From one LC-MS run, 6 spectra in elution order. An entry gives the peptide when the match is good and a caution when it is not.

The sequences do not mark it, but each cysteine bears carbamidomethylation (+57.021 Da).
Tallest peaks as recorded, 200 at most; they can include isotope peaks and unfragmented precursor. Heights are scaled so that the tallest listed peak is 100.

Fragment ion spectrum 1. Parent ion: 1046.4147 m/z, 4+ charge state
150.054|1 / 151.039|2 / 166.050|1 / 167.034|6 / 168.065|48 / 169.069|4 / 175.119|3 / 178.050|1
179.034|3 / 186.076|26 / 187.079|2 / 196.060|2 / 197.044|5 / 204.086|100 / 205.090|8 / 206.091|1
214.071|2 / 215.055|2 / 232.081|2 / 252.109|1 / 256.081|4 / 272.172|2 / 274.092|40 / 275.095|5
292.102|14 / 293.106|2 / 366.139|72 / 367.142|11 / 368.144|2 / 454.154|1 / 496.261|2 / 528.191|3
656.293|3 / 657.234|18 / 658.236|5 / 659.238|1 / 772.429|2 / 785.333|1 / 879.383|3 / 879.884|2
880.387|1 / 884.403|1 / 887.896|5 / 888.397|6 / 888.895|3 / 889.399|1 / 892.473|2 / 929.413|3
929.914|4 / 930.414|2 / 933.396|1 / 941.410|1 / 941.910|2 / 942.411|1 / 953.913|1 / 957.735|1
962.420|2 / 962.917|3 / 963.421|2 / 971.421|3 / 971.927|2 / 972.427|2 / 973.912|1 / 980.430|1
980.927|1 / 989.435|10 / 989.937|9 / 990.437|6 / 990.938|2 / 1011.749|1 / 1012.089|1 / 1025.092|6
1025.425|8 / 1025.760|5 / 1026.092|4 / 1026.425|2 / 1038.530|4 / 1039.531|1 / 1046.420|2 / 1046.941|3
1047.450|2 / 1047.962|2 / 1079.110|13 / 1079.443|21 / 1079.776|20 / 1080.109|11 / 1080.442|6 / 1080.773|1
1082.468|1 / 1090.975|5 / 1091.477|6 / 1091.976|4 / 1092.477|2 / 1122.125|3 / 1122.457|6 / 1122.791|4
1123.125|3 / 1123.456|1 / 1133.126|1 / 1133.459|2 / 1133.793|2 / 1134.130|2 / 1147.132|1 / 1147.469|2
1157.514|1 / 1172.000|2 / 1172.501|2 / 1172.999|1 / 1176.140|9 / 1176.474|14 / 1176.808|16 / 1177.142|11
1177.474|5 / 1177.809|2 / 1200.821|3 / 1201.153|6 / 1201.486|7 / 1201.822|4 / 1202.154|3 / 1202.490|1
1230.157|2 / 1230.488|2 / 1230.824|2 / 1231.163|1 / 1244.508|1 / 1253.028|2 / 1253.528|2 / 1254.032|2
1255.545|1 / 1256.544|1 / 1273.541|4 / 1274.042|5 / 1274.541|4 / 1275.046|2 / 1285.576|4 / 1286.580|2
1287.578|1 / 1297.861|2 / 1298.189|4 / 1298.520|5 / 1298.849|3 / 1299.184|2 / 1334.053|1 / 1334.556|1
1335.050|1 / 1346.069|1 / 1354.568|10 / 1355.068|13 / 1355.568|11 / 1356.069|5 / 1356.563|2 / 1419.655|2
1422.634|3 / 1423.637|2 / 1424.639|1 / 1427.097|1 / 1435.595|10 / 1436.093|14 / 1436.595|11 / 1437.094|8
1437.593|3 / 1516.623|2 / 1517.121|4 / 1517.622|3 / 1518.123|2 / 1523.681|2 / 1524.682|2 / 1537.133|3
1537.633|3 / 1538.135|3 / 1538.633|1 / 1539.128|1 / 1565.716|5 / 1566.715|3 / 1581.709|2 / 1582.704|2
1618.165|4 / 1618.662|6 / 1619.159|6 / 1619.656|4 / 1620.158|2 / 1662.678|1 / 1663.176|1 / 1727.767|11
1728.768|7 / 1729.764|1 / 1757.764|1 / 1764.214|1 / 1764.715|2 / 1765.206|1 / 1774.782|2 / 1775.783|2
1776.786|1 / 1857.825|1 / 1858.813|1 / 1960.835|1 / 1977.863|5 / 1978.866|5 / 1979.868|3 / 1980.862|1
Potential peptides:
1. N(HexNAc5Hex5NeuAc2)HTHGACLVECPSHR, highly likely
Matched peaks: 175.12 y1, 496.26 y4, 656.29 y5, 785.33 y6, 884.40 y7, 1285.58 y11, 1422.63 y12, 1523.68 y13, 252.11 b2, 168.07 HexNAc-2H2O oxonium, 186.08 HexNAc-H2O oxonium, 204.09 HexNAc oxonium, 274.09 NeuAc-H2O oxonium, 292.10 NeuAc oxonium, 366.14 HexHexNAc oxonium, 528.19 Hex2HexNAc oxonium, 657.23 HexHexNAcNeuAc oxonium, 887.90 Y0^2+, 989.44 Y1^2+, 1090.98 Y2^2+, 1172.00 Y3^2+, 1253.03 Y4^2+, 1334.05 Y5^2+, 1774.78 Y0, 1977.86 Y1, 169.07 HexNAc-2H2O oxonium M+1, 187.08 HexNAc-H2O oxonium M+1, 205.09 HexNAc oxonium M+1, 206.09 HexNAc oxonium M+2, 275.10 NeuAc-H2O oxonium M+1, 293.11 NeuAc oxonium M+1, 367.14 HexHexNAc oxonium M+1, 368.14 HexHexNAc oxonium M+2, 658.24 HexHexNAcNeuAc oxonium M+1, 659.24 HexHexNAcNeuAc oxonium M+2, 888.40 Y0^2+ M+1, 888.90 Y0^2+ M+2, 889.40 Y0^2+ M+3, 989.94 Y1^2+ M+1, 990.44 Y1^2+ M+2, 990.94 Y1^2+ M+3, 1091.48 Y2^2+ M+1, 1091.98 Y2^2+ M+2, 1092.48 Y2^2+ M+3, 1172.50 Y3^2+ M+1, 1173.00 Y3^2+ M+2, 1253.53 Y4^2+ M+1, 1254.03 Y4^2+ M+2, 1286.58 y11 M+1, 1287.58 y11 M+2, 1334.56 Y5^2+ M+1, 1335.05 Y5^2+ M+2, 1423.64 y12 M+1, 1424.64 y12 M+2, 1524.68 y13 M+1, 1775.78 Y0 M+1, 1776.79 Y0 M+2, 1978.87 Y1 M+1, 1979.87 Y1 M+2, 1980.86 Y1 M+3

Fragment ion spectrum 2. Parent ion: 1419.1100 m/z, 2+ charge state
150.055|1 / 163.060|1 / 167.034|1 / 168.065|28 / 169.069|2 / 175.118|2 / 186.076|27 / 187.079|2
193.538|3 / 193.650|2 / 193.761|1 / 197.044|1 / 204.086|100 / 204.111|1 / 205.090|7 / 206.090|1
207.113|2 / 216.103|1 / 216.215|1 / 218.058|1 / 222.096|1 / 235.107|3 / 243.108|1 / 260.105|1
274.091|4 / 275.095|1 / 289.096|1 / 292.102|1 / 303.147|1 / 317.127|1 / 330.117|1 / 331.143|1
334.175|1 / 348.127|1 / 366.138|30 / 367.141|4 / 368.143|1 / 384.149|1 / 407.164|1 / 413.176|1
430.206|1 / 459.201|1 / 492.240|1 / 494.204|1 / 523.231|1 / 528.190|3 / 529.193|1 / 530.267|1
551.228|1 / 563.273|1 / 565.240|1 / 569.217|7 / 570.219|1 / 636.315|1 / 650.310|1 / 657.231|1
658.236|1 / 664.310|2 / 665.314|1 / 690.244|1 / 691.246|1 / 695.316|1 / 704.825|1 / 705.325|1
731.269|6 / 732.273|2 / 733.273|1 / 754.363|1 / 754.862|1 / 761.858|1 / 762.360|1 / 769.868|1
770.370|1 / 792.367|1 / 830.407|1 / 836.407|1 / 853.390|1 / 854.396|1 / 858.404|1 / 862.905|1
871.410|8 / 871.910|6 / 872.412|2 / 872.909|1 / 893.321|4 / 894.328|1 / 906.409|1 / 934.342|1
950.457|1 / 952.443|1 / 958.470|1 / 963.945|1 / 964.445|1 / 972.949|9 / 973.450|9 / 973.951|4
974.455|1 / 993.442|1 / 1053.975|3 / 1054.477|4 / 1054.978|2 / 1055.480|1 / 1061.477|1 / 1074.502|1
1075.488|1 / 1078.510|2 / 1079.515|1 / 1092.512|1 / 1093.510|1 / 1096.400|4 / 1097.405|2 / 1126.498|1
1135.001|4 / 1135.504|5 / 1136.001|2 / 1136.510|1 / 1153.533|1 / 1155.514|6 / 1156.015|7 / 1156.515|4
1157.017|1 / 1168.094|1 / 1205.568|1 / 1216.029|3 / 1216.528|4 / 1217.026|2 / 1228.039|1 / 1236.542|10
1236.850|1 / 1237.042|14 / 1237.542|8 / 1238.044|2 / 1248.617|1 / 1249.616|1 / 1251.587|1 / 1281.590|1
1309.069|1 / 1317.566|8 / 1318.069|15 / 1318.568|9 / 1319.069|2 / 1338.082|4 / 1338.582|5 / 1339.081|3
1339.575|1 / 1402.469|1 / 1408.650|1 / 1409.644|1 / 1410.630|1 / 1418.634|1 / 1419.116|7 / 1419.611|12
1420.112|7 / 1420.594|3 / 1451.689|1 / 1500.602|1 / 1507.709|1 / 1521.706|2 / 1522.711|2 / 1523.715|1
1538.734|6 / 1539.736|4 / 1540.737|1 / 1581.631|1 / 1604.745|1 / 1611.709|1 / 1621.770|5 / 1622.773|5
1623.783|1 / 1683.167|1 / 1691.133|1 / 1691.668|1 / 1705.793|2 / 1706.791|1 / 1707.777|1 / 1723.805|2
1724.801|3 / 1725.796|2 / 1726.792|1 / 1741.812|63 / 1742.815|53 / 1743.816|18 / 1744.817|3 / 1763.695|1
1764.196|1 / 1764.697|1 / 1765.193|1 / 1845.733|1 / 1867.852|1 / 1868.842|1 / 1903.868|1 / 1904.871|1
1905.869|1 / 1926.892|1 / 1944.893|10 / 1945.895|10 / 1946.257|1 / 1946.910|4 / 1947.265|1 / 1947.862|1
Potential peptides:
1. AYVCGIQNSVSANR carrying about 1298 Da of N-glycan of unsettled composition, highly likely
Matched peaks: 175.12 y1, 235.11 b2, 334.18 b3, 664.31 b6, 792.37 b7, 207.11 a2, 636.32 a6, 168.07 HexNAc-2H2O oxonium, 186.08 HexNAc-H2O oxonium, 204.09 HexNAc oxonium, 366.14 HexHexNAc oxonium, 528.19 Hex2HexNAc oxonium, 871.41 Y1^2+, 972.95 Y2^2+, 1053.98 Y3^2+, 1135.00 Y4^2+, 1216.03 Y5^2+, 1538.73 Y0, 1741.81 Y1, 1944.89 Y2, 218.06 internal CG, 243.11 internal QN, 260.11 internal VC, 317.13 internal VCG, 331.14 internal CGI, 459.20 internal CGIQ, 169.07 HexNAc-2H2O oxonium M+1, 187.08 HexNAc-H2O oxonium M+1, 205.09 HexNAc oxonium M+1, 367.14 HexHexNAc oxonium M+1, 368.14 HexHexNAc oxonium M+2, 529.19 Hex2HexNAc oxonium M+1, 665.31 b6 M+1, 871.91 Y1^2+ M+1, 872.41 Y1^2+ M+2, 872.91 Y1^2+ M+3, 973.45 Y2^2+ M+1, 973.95 Y2^2+ M+2, 974.46 Y2^2+ M+3, 1054.48 Y3^2+ M+1, 1054.98 Y3^2+ M+2, 1055.48 Y3^2+ M+3, 1135.50 Y4^2+ M+1, 1136.00 Y4^2+ M+2, 1136.51 Y4^2+ M+3, 1216.53 Y5^2+ M+1, 1217.03 Y5^2+ M+2, 1539.74 Y0 M+1, 1540.74 Y0 M+2, 1742.82 Y1 M+1, 1743.82 Y1 M+2, 1744.82 Y1 M+3, 1945.90 Y2 M+1, 1946.91 Y2 M+2

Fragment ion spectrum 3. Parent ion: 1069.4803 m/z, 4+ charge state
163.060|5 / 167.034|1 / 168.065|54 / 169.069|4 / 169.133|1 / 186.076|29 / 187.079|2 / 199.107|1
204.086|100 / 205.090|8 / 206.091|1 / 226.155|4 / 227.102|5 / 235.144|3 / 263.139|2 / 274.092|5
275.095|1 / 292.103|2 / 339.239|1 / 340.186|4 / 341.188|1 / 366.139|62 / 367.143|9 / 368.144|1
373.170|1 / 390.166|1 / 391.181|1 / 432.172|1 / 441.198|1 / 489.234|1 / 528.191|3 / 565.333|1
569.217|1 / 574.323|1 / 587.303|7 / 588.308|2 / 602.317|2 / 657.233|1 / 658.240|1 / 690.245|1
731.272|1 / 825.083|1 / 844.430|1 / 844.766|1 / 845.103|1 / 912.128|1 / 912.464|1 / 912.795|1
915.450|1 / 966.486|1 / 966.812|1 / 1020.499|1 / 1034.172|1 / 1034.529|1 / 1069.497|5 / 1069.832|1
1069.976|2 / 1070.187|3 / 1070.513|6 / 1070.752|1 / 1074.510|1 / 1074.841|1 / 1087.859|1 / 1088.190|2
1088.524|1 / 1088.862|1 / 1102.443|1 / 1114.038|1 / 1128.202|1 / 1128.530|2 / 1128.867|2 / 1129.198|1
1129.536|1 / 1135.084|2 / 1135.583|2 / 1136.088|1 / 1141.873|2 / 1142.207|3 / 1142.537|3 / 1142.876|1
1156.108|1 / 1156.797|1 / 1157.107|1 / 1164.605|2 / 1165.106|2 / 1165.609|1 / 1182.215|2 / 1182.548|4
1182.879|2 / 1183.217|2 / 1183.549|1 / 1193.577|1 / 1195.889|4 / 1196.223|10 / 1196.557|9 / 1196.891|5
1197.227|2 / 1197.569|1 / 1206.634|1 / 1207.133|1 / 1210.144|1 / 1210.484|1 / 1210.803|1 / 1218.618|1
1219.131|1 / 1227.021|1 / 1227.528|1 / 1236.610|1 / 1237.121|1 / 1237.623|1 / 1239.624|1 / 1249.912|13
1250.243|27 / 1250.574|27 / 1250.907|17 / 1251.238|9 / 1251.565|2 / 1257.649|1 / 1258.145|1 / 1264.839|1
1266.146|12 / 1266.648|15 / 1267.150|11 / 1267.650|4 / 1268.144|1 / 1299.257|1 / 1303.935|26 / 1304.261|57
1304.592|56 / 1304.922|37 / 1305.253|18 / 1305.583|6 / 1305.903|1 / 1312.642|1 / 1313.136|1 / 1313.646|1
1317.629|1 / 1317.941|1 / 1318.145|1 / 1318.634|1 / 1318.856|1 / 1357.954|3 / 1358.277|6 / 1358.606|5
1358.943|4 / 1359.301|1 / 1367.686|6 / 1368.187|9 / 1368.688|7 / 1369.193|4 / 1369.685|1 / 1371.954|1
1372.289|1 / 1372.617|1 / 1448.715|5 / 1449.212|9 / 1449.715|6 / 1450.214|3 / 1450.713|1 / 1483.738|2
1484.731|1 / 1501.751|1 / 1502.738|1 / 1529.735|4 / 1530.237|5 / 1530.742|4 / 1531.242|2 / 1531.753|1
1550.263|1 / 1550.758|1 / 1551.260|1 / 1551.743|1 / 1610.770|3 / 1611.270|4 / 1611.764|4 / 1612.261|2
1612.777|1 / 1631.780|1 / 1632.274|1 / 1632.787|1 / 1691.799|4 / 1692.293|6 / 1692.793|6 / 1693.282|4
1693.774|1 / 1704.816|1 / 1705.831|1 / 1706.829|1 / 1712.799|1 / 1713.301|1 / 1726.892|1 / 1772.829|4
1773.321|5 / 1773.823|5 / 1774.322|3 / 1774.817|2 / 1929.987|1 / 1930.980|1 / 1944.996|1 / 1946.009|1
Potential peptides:
1. VYPELPKPSISSNNSKPVEDK carrying about 1947 Da of N-glycan of unsettled composition, highly likely
Matched peaks: 587.30 y5, 263.14 b2, 489.23 b4, 602.32 b5, 373.17 y3-H2O, 1483.74 y14-H2O, 235.14 a2, 574.32 a5, 168.07 HexNAc-2H2O oxonium, 186.08 HexNAc-H2O oxonium, 204.09 HexNAc oxonium, 366.14 HexHexNAc oxonium, 528.19 Hex2HexNAc oxonium, 912.13 Y2^3+, 1164.61 Y0^2+, 1266.15 Y1^2+, 1367.69 Y2^2+, 1448.72 Y3^2+, 1529.74 Y4^2+, 1610.77 Y5^2+, 199.11 internal PE-CO, 226.16 internal PK, 227.10 internal PE, 339.24 internal LPK, 340.19 internal PEL, 390.17 internal YPE, 441.20 internal PVED, 565.33 internal PELPK, 169.07 HexNAc-2H2O oxonium M+1, 187.08 HexNAc-H2O oxonium M+1, 205.09 HexNAc oxonium M+1, 206.09 HexNAc oxonium M+2, 341.19 internal PEL M+1, 367.14 HexHexNAc oxonium M+1, 368.14 HexHexNAc oxonium M+2, 588.31 y5 M+1, 912.46 Y2^3+ M+1, 912.80 Y2^3+ M+2, 1165.11 Y0^2+ M+1, 1165.61 Y0^2+ M+2, 1266.65 Y1^2+ M+1, 1267.15 Y1^2+ M+2, 1267.65 Y1^2+ M+3, 1368.19 Y2^2+ M+1, 1368.69 Y2^2+ M+2, 1369.19 Y2^2+ M+3, 1449.21 Y3^2+ M+1, 1449.72 Y3^2+ M+2, 1450.21 Y3^2+ M+3, 1484.73 y14-H2O M+1, 1530.24 Y4^2+ M+1, 1530.74 Y4^2+ M+2, 1531.24 Y4^2+ M+3, 1611.27 Y5^2+ M+1, 1611.76 Y5^2+ M+2, 1612.26 Y5^2+ M+3

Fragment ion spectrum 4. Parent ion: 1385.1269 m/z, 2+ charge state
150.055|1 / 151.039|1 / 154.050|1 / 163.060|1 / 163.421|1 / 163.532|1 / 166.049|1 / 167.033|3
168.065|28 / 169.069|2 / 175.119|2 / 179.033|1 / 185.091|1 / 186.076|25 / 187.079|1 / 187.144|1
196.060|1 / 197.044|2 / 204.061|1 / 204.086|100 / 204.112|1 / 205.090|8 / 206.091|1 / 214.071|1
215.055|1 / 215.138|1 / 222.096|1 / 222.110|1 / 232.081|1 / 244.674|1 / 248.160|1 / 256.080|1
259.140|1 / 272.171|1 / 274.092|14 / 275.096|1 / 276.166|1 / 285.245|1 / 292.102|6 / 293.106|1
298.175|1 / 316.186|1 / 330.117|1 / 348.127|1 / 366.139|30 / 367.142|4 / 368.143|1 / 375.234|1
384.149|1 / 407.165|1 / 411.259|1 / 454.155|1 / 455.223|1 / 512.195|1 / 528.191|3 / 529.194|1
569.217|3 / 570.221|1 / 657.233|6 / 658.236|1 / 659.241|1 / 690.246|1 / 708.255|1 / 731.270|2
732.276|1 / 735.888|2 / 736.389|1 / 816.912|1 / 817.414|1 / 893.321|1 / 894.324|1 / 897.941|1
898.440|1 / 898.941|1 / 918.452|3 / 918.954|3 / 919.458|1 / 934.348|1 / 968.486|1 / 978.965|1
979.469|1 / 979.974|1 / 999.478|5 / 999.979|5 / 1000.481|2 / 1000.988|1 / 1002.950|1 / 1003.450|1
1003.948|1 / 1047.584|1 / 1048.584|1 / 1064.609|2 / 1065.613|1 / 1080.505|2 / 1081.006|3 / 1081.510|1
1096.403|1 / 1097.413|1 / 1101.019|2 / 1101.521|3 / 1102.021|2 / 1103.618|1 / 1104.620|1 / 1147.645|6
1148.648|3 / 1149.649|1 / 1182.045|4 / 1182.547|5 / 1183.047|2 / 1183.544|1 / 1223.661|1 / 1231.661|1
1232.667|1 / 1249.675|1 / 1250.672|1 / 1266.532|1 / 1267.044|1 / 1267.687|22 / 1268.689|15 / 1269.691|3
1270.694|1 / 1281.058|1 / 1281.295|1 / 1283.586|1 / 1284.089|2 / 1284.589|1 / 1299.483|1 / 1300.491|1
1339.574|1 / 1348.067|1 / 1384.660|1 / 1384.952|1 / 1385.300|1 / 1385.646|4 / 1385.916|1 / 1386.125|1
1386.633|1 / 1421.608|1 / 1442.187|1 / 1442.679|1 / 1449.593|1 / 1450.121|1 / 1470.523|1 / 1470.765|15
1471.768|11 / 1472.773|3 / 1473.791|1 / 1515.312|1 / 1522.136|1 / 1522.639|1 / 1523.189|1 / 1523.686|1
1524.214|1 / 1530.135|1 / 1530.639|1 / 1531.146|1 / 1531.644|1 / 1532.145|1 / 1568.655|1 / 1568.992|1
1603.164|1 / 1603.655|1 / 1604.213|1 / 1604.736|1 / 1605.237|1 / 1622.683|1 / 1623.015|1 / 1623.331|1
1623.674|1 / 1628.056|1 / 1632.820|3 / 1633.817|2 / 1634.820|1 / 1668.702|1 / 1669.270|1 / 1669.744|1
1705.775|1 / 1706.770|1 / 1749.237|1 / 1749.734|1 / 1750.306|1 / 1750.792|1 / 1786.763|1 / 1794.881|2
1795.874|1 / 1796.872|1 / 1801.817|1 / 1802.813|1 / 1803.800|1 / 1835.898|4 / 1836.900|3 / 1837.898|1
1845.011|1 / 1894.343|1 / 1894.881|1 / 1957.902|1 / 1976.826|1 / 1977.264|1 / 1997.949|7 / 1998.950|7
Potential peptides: not identified

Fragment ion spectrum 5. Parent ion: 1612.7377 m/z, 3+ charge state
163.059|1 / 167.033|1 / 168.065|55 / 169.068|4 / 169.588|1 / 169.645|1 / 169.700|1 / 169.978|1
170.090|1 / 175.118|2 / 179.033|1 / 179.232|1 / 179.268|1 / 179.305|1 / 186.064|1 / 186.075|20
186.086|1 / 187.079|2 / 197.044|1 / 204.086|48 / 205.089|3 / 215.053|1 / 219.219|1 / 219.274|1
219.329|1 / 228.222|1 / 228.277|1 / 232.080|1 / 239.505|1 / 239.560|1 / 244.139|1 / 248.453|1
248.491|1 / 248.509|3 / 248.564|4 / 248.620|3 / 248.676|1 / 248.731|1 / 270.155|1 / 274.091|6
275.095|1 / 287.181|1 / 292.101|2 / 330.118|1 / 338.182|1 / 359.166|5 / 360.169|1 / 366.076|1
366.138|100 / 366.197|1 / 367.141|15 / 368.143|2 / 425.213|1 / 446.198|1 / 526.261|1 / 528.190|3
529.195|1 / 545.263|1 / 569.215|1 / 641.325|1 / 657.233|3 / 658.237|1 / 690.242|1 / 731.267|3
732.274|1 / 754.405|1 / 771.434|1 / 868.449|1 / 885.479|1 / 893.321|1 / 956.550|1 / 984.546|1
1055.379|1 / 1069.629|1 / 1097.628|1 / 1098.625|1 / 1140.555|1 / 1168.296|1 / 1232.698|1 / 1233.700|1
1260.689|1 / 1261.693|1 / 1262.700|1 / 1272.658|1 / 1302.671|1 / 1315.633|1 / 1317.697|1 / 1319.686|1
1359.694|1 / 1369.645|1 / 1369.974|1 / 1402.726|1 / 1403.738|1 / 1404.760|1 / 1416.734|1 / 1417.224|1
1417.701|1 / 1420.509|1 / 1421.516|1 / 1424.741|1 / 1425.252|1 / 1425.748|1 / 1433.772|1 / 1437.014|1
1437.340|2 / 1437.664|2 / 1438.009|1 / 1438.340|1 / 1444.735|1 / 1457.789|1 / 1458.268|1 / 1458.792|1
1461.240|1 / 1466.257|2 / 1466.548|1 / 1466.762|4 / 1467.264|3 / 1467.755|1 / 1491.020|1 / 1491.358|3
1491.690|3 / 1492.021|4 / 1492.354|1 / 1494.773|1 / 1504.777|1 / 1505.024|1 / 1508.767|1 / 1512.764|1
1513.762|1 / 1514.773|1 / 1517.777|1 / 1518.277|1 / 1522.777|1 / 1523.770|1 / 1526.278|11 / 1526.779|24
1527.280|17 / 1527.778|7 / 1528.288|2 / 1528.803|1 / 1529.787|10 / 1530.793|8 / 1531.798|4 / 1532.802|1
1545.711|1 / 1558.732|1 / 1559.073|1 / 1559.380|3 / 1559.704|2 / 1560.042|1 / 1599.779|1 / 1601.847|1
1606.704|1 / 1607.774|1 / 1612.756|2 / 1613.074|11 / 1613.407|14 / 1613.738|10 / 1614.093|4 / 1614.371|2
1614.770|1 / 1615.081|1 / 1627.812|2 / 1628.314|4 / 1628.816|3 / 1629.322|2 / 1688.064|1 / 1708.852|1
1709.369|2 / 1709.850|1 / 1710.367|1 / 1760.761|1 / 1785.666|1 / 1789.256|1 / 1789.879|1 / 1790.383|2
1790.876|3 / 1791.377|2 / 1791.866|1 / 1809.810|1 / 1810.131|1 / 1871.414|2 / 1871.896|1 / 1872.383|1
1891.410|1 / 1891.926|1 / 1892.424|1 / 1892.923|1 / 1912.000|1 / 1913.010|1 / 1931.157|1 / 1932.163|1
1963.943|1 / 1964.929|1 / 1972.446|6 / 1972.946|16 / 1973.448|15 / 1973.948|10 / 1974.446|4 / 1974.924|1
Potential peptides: none found

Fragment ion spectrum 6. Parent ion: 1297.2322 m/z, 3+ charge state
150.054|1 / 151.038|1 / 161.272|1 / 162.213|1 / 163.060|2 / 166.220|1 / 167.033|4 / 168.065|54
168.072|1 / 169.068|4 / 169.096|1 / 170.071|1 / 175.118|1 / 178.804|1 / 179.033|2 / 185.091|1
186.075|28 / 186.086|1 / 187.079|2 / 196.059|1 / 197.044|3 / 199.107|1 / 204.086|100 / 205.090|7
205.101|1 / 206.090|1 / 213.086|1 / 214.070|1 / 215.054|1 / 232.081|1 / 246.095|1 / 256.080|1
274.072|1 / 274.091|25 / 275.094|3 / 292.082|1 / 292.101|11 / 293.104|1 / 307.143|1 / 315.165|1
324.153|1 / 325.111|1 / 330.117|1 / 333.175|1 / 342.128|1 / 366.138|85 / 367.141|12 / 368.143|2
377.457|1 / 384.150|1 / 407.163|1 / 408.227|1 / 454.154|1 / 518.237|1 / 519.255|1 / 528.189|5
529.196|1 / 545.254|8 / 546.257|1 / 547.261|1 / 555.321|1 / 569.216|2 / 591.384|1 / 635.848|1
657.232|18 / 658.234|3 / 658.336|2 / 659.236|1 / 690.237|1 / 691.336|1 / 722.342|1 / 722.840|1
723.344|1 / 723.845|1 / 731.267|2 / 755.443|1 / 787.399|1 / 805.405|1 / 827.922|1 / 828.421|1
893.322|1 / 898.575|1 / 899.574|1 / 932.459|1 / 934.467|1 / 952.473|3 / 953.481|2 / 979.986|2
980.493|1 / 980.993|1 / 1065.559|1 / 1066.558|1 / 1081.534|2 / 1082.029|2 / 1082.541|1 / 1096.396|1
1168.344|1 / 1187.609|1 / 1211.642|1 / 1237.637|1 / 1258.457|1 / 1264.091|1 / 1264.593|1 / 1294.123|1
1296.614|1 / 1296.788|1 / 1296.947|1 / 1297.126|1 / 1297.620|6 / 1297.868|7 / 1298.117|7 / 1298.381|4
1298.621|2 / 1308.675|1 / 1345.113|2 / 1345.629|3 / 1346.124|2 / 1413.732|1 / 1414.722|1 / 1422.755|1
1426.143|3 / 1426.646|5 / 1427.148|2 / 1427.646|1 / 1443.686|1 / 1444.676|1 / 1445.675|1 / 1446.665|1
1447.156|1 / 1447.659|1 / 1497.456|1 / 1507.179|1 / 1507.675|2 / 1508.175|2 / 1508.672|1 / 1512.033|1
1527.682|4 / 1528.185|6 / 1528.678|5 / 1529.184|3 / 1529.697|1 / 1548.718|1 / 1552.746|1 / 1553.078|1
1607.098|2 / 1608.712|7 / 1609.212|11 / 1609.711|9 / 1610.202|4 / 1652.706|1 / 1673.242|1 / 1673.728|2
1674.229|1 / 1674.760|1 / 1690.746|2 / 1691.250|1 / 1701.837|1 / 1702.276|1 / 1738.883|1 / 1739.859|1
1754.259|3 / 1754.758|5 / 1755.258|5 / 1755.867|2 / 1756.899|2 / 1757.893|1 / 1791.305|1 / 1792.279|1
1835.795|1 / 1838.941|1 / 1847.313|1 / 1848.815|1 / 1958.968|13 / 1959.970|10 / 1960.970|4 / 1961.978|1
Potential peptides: unknown

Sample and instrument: Proteins digested either in solution (ISD) or by protein aggregation capture (PAC); optional plasma pretreatments coded SMSC and RPR; LC-MS/MS proteomics. Digestion was done with trypsin. Fragment ions were generated by HCD.